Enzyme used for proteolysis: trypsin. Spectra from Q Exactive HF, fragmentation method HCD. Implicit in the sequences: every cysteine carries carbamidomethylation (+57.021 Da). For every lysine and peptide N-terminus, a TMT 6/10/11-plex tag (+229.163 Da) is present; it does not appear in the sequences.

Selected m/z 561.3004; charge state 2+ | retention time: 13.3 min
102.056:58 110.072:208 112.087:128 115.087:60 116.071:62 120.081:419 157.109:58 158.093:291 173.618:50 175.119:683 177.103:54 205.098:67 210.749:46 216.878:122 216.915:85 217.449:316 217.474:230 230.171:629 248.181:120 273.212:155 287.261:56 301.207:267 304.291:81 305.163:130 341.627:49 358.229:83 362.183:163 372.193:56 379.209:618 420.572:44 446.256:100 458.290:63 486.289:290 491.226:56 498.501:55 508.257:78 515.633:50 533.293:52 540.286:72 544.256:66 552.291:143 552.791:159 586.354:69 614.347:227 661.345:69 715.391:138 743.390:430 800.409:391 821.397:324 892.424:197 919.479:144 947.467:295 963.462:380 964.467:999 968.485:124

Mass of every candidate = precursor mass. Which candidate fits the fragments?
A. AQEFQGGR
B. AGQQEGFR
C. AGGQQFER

The peptide is AGQQEGFR (B). Matched fragment ions of the b and y series: 4 for A, 10 for B and 5 for C.

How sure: 0.99
Peak labels: imm. E (102.056); imm. R-NH3 (112.087); imm. F (120.081); y1-H2O (157.109); y1-NH3 (158.093); y1 (175.119); internal-GF-CO (177.103); internal-GF (205.098); intact tag (230.171); a1 (273.212); b1 (301.207); y2-NH3 (305.163); b2 (358.229); y3-NH3 (362.183); y3 (379.209); a3 (458.290); b3 (486.289); y4-NH3 (491.226); y4 (508.257); parent-H2O++ (552.291); parent-NH3++ (552.791); a4 (586.354); b4 (614.347); a5 (715.391); b5 (743.390); b6 (800.409); y7 (821.397)